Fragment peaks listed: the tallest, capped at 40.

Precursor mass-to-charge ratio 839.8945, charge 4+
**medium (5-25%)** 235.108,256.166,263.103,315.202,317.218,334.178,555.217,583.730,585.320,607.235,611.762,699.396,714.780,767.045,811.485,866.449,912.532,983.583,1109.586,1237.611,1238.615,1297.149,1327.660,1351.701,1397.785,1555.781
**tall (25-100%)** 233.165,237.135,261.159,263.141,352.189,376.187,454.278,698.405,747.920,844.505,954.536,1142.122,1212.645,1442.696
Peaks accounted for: 317.218 = y3 +LGK, 454.278 = y4 +H, 585.320 = y5 +M, 698.405 = y6 +L, 811.485 = y7 +L, 912.532 = y8 +T, 983.583 = y9 +A, 1212.645 = y12 +GGD, 1327.660 = y13 +D, 1442.696 = y14 +D, 1555.781 = y15 +L, 261.159 = b2 +IF, 376.187 = b3 +D, 233.165 = a2, 235.108 = int. FD-CO, 263.103 = int. FD
Top hit: IFDFGPAGSDHEGPNM(ox)ILDDGGDATLLMHLGK [probable]
Mass error: -0.0 ppm; Share of listed intensity explained: 46%; Bond coverage: 13 of 31; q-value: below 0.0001; Protein: Adenosylhomocysteinase (ahcY, Q1CY84); Location: 122-153; Taxon: Myxococcus xanthus; Order taken from the database: I1-F2, F4-I17, G21-D23, L30-K32

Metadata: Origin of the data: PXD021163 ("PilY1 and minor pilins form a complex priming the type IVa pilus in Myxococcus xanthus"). Sample source (organism): Myxococcus xanthus DK 1622. The proteins were cleaved with trypsin. The experiment used Q Exactive as its mass spectrometer.